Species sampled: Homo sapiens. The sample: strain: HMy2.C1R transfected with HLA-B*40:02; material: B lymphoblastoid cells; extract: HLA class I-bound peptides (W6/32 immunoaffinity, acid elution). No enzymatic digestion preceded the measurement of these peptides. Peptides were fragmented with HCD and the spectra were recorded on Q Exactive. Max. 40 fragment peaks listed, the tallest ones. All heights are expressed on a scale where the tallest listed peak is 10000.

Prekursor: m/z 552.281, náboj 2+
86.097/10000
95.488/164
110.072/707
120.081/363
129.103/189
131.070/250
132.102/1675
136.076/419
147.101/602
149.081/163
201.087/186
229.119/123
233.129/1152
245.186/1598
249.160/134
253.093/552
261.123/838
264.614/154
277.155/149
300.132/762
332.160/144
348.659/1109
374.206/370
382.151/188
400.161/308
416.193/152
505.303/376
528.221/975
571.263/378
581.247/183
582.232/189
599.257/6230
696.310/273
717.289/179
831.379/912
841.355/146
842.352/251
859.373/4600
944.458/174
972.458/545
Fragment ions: 86.097 -> imm. L/I, 599.257 -> b5, 859.373 -> b7, 132.102 -> y1, 245.186 -> y2, 233.129 -> int(PY-CO), 348.659 -> b6²⁺, 528.221 -> b4, 831.379 -> a7, 261.123 -> int(PY), 300.132 -> b5²⁺, 110.072 -> imm. H, 253.093 -> b2, 972.458 -> b8, 136.076 -> imm. Y, 571.263 -> a5, 505.303 -> y4, 374.206 -> int(PYL), 120.081 -> imm. F, 400.161 -> b3, 696.310 -> b6, 842.352 -> b7-NH3, 582.232 -> b5-NH3, 382.151 -> b3-H2O, 581.247 -> b5-H2O, 944.458 -> a8, 264.614 -> b4²⁺, 277.155 -> int(YL), 332.160 -> int(APY), 249.160 -> int(YL-CO)
What it could be: {"HDFQAPYLL": "almost certain, 99%"}
Mods: none | Molecular formula: C53H74N12O14 | Bond coverage: 7 of 8 | Protein match: MICOS complex subunit MIC10 (MICOS10, Q5TGZ0) | Location: 60-68 | Protein's organism: Homo sapiens | Precursor neutral mass: 1102.547 Da | Residues whose order the peaks leave open: H1-D2